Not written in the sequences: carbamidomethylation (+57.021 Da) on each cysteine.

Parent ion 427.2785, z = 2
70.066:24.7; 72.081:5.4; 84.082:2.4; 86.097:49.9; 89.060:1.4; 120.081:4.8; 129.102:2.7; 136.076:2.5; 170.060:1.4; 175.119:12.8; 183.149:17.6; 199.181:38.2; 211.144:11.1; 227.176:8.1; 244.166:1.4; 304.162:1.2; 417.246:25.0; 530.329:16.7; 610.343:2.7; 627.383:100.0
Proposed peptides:
1. LLPLLER, probability 0.50
2. LIPLLER, probability 0.50
Mass alone cannot separate the I and L versions.
Matched peaks, assuming the first:
mz,ion
627.383,y5
86.097,imm L/I
199.181,a2
417.246,y3
70.066,imm P
183.149,int. LP-CO
530.329,y4
175.119,y1
211.144,int. LP
227.176,b2
304.162,y2

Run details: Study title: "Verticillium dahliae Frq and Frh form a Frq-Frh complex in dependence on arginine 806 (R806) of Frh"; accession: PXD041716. The sample comes from Verticillium dahliae JR2. The sample: strain: JR2; material: mycelium; medium: simulated xylem medium; time: 2 days; extract: GFP pull-down eluate. Digestion protease: trypsin. MS/MS acquired on Q Exactive HF. These are deconvoluted peaks, so an ion of higher charge, the precursor included, can appear at its 1+ m/z.